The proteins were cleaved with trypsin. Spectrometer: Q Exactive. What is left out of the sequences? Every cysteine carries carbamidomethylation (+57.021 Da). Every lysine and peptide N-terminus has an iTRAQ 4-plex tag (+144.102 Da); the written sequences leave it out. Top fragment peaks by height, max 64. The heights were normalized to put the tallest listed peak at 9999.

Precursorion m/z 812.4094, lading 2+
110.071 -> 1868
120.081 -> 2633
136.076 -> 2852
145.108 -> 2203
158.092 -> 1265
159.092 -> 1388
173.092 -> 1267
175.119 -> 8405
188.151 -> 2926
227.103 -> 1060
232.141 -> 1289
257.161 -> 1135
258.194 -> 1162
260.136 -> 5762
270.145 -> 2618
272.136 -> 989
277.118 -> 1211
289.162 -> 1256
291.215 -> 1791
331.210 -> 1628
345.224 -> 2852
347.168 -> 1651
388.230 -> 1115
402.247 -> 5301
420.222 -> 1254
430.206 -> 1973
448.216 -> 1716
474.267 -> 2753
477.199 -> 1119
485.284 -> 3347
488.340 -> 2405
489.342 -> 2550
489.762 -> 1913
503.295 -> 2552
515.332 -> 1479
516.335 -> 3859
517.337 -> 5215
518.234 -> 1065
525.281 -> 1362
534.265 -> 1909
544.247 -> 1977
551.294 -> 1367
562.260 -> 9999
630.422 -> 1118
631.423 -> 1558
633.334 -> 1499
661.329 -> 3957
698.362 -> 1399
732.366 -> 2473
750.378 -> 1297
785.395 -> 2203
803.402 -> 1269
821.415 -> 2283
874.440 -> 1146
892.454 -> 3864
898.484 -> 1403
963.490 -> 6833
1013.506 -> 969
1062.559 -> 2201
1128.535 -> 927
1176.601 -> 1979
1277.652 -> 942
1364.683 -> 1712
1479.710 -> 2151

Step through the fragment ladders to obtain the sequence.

The precursor, m/z 812.4094 with charge state 2+, has neutral mass 1622.804 Da.

y ions read from the C-terminal end; the starting point is water plus a proton (19.018):
y1 175.119: +156.101 = R
y3 345.224: +170.105 = a gap consistent with A + V, or G + L/I
y4 474.267: +129.043 = E
y6 750.378: +276.111 = a gap consistent with E + F
y7 821.415: +71.037 = A
y8 892.454: +71.039 = A
y9 963.490: +71.036 = A
y10 1062.559: +99.069 = V
y11 1176.601: +114.042 = N
y12 1277.652: +101.051 = T
y13 1364.683: +87.031 = S
From the last y ion to the whole peptide (MH+): 259.13 = D with the terminal +144.10

b-ion ladder, read starting at the N-terminus, from a single proton (1.007):
b1 260.136: +259.129 = D with the terminal +144.10
b2 347.168: +87.032 = S
b3 448.216: +101.048 = T
b4 562.260: +114.044 = N
b5 661.329: +99.069 = V
b6 732.366: +71.037 = A
b7 803.402: +71.036 = A
b8 874.440: +71.038 = A

From these steps alone: DSTNVAAA(276.111 Da)E(170.105 Da)R.

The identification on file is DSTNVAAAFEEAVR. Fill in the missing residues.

The gap of 276.111 is FE, calculated 276.111.
The gap of 170.105 is AV, calculated 170.106.
The whole peptide comes to 1622.802 Da, against 1622.804 measured.

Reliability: 0.99
Explained peaks:
- 120.081: immonium F
- 145.108: intact tag
- 158.092: y1-NH3
- 175.119: y1
- 232.141: a1
- 257.161: y2-NH3
- 260.136: b1
- 277.118: FE internal
- 345.224: y3
- 347.168: b2
- 420.222: a3
- 430.206: b3-H2O
- 448.216: b3
- 474.267: y4
- 477.199: AFEE internal
- 534.265: a4
- 544.247: b4-H2O
- 562.260: b4
- 633.334: a5
- 661.329: b5
- 732.366: b6
- 750.378: y6
- 785.395: b7-H2O
- 803.402: b7
- 821.415: y7
- 874.440: b8
- 892.454: y8
- 963.490: y9
- 1062.559: y10
- 1176.601: y11
- 1277.652: y12
- 1364.683: y13